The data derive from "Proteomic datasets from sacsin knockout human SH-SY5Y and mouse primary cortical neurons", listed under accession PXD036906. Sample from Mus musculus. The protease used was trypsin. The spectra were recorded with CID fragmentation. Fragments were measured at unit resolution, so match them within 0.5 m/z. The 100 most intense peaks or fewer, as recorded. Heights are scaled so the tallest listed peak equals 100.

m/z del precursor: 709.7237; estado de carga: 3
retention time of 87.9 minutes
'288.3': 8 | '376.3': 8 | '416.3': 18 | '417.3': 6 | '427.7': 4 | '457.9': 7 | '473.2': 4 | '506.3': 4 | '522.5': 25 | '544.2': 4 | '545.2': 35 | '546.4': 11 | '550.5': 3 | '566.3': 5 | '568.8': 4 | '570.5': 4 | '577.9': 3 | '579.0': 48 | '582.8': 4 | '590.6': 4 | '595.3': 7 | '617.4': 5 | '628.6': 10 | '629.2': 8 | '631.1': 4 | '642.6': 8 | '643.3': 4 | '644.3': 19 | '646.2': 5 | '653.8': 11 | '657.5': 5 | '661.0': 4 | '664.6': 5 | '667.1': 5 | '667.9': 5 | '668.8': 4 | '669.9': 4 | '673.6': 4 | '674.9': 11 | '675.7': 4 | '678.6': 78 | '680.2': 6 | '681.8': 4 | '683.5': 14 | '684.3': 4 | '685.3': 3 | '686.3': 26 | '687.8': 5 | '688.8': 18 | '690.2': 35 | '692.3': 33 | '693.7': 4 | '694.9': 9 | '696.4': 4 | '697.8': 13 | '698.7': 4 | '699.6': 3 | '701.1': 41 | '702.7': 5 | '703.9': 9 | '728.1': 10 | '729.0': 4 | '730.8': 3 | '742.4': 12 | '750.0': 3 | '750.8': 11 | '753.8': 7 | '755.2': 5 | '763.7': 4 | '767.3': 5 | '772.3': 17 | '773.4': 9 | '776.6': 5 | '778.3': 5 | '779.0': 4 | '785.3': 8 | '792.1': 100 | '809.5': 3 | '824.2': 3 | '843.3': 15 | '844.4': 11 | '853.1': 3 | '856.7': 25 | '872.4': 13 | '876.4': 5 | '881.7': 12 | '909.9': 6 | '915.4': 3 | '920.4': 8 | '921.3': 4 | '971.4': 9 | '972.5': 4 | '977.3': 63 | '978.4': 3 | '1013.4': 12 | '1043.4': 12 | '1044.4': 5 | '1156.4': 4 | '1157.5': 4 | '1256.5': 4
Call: (tmt)-LQSQVEELQAQVEQLR (probable, 90%)
Backbone bonds with an ion: 10 of 15
Source protein: Cerebellar degeneration-related protein 2-like (Cdr2l, A2A6T1)
Protein positions: 122-137
Measured neutral mass: 2126.149 Da
Order not shown by the fragments: L1-Q4, V5-E7
Matched peaks:
416.3 → y3+
545.2 → y4+
644.3 → y5+
772.3 → y6+
843.3 → y7+
971.4 → y8+
686.3 → b4+
1043.4 → b7+
579.0 → b8++
678.6 → b10++
742.4 → b11++
792.1 → b12++
856.7 → b13++
920.4 → b14++
977.3 → b15++
703.9 → prec-H2O+++
417.3 → y3+ M+1
773.4 → y6+ M+1
972.5 → y8+ M+1
1044.4 → b7+ M+1